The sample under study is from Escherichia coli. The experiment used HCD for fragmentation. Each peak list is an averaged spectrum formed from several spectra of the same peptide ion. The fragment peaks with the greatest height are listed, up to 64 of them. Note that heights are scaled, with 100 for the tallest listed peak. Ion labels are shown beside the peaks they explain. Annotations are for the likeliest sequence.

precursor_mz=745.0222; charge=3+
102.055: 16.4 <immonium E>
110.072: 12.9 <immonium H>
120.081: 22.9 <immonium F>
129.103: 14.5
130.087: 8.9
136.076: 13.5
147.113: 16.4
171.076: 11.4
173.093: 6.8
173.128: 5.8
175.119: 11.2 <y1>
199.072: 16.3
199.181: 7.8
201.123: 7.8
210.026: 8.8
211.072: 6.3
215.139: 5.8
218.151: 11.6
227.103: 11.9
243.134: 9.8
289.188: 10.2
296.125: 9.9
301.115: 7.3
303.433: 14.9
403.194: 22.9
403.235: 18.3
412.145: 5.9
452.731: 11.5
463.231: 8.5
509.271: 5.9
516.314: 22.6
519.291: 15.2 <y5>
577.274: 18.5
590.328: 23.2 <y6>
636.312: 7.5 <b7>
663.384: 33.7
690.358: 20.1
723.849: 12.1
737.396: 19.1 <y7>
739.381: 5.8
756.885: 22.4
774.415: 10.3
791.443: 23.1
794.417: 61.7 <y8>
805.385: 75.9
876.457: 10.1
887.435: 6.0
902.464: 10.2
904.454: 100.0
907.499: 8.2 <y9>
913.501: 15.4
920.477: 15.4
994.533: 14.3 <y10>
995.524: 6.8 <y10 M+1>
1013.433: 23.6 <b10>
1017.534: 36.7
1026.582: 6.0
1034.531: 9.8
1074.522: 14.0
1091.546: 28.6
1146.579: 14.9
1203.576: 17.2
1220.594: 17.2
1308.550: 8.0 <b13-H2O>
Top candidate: GGEVHGVFDDPESLGFASSGIR, probability 0.90
Backbone bonds with an ion: 9 of 21; Residues the ladder does not order: G1-V7, F8-D10, P11-E12, S18-I21